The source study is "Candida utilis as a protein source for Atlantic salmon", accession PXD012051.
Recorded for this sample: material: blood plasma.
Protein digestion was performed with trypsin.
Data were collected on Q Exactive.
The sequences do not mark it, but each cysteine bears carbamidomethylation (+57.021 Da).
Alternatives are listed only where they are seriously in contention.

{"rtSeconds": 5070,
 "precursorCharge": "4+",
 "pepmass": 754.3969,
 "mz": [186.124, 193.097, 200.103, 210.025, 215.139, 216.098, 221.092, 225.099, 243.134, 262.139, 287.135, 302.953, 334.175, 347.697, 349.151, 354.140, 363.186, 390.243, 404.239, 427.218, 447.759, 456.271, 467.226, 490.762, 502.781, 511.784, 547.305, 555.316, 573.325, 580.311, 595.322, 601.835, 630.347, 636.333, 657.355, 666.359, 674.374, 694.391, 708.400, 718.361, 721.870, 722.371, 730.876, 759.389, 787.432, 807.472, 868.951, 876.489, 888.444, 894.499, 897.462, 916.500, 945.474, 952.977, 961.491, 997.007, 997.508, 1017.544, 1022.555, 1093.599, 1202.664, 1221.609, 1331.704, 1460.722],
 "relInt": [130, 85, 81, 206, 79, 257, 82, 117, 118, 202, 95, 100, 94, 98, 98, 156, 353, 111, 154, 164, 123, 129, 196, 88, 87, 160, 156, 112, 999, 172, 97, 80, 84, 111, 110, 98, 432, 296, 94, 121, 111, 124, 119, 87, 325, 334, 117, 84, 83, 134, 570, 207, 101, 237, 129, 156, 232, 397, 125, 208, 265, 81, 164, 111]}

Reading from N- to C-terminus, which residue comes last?
K, lysine.

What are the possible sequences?
VKSHELISQAQGYLEEGKTEITPLTDK
Probability correct: 0.99

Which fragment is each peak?
262.139  y2
363.186  y3
573.325  y5
674.374  y6
916.500  y8
1017.544  y9
1202.664  y11
601.835  y11^2
1331.704  y12
666.359  y12^2
730.876  y13^2
868.951  y15^2
897.462  y16^2
961.491  y17^2
997.007  y18^2
694.391  b6
347.697  b6^2
807.472  b7
404.239  b7^2
894.499  b8
447.759  b8^2
1022.555  b9
511.784  b9^2
1093.599  b10
547.305  b10^2
555.316  y5-18
721.870  y13-18^2
722.371  y13-17^2
952.977  y17-17^2
876.489  b8-18
502.781  b9-18^2
186.124  int GK
193.097  int GY-28
200.103  int QA
215.139  int IT
216.098  int SQ
221.092  int GY
225.099  int SH
243.134  int EL
287.135  int SQA
334.175  int GYL
349.151  int QGY
354.140  int SHE
427.218  int PLTD
467.226  int SHEL
997.508  y18^2+i

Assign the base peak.
m/z: 573.325 | Ion: y5 | Description: the last 5 residues (PLTDK), charge 1+

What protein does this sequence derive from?
Type-4 ice-structuring protein LS-12 (AFP4, B9EPP5), residues 45 to 71.

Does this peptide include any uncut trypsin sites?
2 skipped, after K2 and K18.